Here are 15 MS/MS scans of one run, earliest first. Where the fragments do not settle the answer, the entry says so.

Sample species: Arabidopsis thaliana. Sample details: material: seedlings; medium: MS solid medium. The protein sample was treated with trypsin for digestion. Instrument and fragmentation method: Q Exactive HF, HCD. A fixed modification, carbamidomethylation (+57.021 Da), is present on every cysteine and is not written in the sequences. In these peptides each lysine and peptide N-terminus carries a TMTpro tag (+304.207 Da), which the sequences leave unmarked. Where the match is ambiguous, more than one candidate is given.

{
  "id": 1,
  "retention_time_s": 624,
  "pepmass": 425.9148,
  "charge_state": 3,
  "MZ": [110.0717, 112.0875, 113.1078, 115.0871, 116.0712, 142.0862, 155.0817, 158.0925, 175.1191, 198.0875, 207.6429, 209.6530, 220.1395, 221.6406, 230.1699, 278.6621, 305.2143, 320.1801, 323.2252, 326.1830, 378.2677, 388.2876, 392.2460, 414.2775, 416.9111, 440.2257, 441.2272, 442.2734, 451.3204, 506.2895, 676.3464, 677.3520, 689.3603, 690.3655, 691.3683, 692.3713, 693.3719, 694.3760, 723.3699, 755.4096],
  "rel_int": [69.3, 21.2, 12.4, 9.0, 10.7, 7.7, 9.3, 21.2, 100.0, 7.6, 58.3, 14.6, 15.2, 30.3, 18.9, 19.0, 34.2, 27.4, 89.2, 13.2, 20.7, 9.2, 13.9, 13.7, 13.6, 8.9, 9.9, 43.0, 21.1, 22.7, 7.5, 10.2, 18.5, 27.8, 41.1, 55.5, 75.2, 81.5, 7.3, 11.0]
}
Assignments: no ion series assigned
Peptide candidates: none found

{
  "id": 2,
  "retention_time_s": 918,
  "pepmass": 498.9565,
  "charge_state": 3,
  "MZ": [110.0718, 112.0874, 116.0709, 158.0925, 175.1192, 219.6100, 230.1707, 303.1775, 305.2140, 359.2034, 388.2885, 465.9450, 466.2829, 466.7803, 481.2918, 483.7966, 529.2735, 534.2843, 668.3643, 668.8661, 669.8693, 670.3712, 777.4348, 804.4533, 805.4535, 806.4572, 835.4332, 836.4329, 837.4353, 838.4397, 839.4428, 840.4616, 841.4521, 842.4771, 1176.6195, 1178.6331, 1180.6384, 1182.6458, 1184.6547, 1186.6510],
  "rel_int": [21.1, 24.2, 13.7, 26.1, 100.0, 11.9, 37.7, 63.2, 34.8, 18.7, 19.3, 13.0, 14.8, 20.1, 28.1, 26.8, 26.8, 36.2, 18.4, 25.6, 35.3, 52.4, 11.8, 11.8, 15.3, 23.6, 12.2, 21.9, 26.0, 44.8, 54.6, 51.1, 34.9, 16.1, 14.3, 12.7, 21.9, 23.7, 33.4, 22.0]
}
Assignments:
175.1192 y1
303.1775 y2
529.2735 y4
481.2918 y5(2+)
534.2843 b2
483.7966 b3(2+)
158.0925 y1-NH3
112.0874 imm R-NH3
305.2140 intact tag
Peptide candidates: {"NDKPEQR": "65%"}

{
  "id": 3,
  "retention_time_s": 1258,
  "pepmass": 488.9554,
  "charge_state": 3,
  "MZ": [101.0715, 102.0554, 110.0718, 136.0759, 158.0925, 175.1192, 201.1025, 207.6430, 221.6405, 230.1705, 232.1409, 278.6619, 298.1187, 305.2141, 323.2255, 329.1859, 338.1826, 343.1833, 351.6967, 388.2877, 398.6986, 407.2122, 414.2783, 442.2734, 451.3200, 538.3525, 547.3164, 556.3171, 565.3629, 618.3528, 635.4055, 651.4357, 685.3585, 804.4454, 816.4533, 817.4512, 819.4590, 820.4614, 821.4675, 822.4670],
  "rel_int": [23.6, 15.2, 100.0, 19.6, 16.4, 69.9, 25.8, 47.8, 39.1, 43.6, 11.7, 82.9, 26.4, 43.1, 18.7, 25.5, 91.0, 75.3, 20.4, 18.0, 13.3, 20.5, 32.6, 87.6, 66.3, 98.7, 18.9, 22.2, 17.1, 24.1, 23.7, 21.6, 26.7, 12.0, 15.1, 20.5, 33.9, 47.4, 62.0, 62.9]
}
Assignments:
451.3200 y1
538.3525 y2
651.4357 y3
442.2734 b1
221.6405 b1(2+)
556.3171 b2
278.6619 b2(2+)
685.3585 b3
343.1833 b3(2+)
407.2122 b4(2+)
398.6986 b4-NH3(2+)
414.2783 a1
101.0715 imm Q
102.0554 imm E
110.0718 imm H
305.2141 intact tag
Peptide candidates: {"HNEQISK at M+1": "50%", "HGGTQQTK": "10%"}
The fragments do not clearly separate these candidates.

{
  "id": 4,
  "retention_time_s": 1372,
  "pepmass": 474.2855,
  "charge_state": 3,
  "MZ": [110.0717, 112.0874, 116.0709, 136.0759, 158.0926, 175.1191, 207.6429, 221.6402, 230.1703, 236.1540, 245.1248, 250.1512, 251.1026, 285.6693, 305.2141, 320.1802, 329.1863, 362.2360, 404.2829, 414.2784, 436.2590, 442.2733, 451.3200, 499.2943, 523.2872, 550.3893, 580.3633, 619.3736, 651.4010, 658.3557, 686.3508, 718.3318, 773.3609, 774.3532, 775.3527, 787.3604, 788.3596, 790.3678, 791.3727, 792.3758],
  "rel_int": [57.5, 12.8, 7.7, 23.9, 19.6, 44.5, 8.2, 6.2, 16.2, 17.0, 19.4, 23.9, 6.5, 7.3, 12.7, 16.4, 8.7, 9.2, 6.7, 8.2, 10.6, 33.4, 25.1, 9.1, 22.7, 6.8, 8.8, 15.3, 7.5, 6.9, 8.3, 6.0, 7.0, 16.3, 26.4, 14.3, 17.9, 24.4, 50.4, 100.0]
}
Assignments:
451.3200 y1
580.3633 y2
651.4010 y3
362.2360 b1
499.2943 b2
250.1512 b2(2+)
285.6693 b3(2+)
329.1863 b4(2+)
320.1802 b4-H2O(2+)
110.0717 imm H
305.2141 intact tag
Peptide candidates: {"GHASIAEK": "95%"}
Modifications: only the fixed ones; Bonds covered: 7 of 7; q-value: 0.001

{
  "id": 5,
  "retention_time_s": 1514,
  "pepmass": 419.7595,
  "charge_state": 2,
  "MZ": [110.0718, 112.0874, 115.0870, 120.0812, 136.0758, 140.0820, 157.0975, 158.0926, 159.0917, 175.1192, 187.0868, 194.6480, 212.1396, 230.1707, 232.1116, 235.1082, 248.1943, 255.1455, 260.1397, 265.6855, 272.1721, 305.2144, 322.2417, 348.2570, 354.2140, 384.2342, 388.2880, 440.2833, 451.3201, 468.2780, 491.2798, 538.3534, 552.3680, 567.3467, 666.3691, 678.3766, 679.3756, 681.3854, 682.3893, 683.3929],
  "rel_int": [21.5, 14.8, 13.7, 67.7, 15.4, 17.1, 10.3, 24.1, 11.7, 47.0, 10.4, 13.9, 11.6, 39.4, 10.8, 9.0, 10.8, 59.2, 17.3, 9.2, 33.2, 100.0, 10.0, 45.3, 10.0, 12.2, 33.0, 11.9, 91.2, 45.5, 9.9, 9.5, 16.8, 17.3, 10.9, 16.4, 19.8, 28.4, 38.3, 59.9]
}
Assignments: no ion series assigned
Peptide candidates: unidentified

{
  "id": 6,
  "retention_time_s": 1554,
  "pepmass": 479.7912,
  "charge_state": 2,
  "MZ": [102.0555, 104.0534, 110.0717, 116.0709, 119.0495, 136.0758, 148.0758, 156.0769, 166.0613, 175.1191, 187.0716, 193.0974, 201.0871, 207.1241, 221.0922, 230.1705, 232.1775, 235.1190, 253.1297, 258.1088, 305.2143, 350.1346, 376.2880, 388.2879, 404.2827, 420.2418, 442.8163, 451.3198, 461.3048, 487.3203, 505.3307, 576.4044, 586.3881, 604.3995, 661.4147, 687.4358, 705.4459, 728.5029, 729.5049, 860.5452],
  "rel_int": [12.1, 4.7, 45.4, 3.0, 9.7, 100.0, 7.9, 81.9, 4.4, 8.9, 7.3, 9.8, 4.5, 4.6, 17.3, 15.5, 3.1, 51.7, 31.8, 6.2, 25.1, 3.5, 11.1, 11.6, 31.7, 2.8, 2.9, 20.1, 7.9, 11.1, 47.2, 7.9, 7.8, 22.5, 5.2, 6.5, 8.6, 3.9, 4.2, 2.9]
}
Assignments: no ion series assigned
Peptide candidates: not identified

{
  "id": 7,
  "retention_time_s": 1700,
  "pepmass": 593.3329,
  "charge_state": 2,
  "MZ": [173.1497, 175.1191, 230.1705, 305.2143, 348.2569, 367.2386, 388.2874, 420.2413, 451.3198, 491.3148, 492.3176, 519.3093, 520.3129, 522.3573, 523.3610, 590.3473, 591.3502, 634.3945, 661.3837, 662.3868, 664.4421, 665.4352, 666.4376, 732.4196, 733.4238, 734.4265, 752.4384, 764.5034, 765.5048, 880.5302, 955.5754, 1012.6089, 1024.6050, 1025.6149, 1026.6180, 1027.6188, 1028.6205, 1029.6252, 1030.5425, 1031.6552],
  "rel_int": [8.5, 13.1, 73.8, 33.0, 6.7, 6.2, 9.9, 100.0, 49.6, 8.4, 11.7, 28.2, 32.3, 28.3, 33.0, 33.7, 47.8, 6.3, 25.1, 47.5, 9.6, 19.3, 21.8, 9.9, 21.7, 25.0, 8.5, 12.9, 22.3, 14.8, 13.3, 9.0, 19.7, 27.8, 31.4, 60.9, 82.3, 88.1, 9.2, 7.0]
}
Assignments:
175.1191 y1
305.2143 intact tag
Peptide candidates: {"YTASGLNR": "30%"}

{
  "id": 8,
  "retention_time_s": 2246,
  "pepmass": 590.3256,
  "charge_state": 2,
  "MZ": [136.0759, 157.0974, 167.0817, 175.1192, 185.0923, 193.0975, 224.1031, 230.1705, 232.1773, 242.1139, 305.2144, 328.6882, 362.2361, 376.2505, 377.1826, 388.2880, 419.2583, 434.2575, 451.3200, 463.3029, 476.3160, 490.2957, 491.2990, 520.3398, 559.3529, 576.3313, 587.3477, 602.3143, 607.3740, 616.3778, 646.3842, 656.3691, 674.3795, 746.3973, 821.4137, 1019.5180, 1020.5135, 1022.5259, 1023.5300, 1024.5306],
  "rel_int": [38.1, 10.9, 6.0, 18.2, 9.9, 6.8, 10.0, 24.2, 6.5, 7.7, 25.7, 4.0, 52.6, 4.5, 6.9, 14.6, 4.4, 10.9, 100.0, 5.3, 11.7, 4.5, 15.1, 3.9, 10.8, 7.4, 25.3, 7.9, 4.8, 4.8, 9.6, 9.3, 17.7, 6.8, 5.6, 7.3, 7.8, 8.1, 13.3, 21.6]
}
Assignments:
175.1192 y1
746.3973 y7
434.2575 b1
576.3313 b3
821.4137 b5
305.2144 intact tag
Peptide candidates: {"EAAMNLAR": "65%"}

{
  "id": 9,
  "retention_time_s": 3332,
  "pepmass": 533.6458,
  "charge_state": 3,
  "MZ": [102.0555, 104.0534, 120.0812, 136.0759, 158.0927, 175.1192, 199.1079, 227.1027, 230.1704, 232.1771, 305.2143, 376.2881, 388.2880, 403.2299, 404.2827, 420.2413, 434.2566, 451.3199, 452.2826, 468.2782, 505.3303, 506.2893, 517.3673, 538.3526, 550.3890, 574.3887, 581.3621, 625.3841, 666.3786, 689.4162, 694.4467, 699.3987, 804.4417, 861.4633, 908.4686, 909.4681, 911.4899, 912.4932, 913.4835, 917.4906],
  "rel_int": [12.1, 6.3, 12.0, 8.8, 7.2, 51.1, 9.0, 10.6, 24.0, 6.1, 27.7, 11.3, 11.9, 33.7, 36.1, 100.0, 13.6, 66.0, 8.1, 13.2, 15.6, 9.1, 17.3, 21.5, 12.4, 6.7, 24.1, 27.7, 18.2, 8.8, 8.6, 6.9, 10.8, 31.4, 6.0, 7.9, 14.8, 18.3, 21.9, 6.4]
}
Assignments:
451.3199 y1
538.3526 y2
625.3841 y3
404.2827 b1
517.3673 b2
574.3887 b3
689.4162 b4
804.4417 b5
861.4633 b6
376.2881 a1
305.2143 intact tag
Peptide candidates: {"VLGDDGLSSK": "99%"}
Modifications: only the fixed ones; Bonds covered: 9 of 9; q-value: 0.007

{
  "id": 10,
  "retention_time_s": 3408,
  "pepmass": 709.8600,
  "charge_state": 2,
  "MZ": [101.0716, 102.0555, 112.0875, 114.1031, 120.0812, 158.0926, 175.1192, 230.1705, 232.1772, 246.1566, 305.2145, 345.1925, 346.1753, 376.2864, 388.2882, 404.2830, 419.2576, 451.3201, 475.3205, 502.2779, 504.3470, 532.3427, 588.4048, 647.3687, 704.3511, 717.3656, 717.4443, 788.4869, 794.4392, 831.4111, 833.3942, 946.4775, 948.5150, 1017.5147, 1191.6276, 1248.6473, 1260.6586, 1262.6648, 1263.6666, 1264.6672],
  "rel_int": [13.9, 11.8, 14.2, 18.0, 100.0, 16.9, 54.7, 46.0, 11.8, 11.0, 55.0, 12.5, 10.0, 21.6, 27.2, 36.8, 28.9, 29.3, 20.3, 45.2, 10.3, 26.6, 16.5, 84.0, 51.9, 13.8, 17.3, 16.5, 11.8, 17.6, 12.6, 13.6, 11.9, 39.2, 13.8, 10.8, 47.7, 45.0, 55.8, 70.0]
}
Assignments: no ion series assigned
Peptide candidates: unassigned

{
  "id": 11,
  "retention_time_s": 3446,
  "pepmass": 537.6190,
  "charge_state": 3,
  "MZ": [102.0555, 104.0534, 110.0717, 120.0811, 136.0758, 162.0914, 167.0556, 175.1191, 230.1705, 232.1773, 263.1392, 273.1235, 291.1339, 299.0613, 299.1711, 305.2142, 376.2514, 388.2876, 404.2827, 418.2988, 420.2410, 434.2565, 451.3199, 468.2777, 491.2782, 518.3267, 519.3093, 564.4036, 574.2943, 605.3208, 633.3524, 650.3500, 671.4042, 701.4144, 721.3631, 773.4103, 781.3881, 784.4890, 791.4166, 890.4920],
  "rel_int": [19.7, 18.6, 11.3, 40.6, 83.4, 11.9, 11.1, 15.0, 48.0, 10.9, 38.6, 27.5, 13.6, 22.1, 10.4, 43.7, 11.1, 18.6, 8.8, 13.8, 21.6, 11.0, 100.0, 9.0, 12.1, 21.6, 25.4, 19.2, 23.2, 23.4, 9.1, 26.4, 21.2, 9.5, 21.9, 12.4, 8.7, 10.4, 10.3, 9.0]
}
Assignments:
451.3199 y1
701.4144 y3
420.2410 b1
519.3093 b2
650.3500 b3
781.3881 b4
102.0555 imm E
104.0534 imm M
136.0758 imm Y
305.2142 intact tag
Peptide candidates: {"DVMMEYSK": "80%"}

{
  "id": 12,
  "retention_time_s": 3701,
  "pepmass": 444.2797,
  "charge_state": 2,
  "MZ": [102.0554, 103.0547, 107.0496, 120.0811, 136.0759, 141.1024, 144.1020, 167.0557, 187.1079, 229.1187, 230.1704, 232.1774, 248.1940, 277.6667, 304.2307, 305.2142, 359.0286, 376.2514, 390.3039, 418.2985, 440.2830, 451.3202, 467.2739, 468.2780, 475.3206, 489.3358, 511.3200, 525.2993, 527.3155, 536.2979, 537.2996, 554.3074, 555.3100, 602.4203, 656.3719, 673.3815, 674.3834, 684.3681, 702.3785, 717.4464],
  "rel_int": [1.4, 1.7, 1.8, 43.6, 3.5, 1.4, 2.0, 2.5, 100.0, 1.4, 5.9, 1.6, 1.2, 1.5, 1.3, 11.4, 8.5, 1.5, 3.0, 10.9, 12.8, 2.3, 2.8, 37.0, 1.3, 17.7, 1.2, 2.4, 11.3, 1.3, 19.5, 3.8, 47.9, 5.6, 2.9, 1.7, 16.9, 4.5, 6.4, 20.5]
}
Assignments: no ion series assigned
Peptide candidates: unknown

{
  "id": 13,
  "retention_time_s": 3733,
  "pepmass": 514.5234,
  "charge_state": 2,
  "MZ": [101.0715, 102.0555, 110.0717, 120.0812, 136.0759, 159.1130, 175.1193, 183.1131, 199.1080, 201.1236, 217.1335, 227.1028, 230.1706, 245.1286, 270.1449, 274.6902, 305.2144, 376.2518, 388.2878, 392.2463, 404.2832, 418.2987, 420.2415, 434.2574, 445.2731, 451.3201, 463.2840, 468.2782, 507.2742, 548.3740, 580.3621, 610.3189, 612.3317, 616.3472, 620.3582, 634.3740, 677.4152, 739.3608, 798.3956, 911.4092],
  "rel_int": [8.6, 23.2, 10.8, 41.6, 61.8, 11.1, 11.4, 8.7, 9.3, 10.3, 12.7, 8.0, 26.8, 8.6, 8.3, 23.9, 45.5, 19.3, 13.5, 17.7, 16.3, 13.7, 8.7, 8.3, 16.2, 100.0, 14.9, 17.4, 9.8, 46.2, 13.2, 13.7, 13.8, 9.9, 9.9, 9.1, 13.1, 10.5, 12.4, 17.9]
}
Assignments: no ion series assigned
Peptide candidates: not identified

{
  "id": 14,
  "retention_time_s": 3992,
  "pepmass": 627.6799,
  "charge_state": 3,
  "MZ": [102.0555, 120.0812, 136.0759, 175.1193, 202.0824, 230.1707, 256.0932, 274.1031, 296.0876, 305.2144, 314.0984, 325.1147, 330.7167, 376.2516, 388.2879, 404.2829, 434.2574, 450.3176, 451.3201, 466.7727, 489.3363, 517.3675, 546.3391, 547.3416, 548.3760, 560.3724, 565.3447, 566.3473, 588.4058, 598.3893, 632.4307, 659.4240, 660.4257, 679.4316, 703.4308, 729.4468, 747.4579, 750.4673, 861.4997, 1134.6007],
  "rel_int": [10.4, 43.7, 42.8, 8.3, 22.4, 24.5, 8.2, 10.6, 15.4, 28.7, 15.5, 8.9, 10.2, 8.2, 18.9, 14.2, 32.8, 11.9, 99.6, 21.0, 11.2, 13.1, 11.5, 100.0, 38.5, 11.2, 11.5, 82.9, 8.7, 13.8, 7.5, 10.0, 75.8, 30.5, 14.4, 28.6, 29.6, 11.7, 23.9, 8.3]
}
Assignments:
451.3201 y1
598.3893 y2
404.2829 b1
517.3675 b2
588.4058 b3
703.4308 b4
102.0555 imm E
120.0812 imm F
136.0759 imm Y
305.2144 intact tag
Peptide candidates: {"VLADNSYSEFK": "85%"}
Modifications: only the fixed ones; Bonds covered: 6 of 10; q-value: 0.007

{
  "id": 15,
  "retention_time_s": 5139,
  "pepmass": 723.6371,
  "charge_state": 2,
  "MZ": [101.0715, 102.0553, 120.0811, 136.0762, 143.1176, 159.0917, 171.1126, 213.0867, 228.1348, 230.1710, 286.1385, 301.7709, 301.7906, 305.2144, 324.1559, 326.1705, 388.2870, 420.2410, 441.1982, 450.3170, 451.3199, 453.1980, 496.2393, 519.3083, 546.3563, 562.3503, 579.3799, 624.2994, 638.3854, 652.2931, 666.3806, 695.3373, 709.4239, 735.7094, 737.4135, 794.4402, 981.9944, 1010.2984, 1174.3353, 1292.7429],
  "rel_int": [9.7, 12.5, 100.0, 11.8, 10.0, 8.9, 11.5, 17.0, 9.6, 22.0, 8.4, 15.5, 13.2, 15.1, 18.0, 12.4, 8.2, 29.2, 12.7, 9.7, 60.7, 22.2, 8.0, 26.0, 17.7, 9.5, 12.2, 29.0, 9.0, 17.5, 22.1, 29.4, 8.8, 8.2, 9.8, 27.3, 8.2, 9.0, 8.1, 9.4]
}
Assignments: no ion series assigned
Peptide candidates: unidentified